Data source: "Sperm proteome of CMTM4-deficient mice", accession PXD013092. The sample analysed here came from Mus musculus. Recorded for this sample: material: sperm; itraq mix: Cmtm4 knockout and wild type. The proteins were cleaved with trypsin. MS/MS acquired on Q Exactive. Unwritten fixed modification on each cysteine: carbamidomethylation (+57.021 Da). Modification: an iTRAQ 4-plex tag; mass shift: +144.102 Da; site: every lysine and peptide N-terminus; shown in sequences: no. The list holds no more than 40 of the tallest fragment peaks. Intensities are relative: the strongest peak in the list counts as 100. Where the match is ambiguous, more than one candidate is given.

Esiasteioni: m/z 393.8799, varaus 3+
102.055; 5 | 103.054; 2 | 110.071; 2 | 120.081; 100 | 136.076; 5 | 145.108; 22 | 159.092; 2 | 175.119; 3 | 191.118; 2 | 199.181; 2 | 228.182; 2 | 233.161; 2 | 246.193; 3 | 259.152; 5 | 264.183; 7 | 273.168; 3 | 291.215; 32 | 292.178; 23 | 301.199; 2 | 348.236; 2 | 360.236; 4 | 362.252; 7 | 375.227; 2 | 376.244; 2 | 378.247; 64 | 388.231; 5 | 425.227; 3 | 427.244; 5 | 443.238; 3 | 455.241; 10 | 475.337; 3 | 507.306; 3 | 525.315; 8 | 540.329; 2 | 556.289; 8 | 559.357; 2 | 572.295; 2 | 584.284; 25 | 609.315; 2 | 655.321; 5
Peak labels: y1 = 291.215, y2 = 378.247, y3 = 525.315, b1 = 292.178, b2 = 455.241, b3 = 584.284, b4 = 655.321, y2-H2O = 360.236, y3-H2O = 507.306, a1 = 264.183, a2 = 427.244, a3 = 556.289, immonium E = 102.055, immonium F = 120.081, immonium Y = 136.076, tag ion = 145.108
Peptide: FYEAFSK (very high, 99%)
Modifications: only the fixed ones | Formula: C52[13C]6H82N10[15N]2O14 | Explained intensity: 84% | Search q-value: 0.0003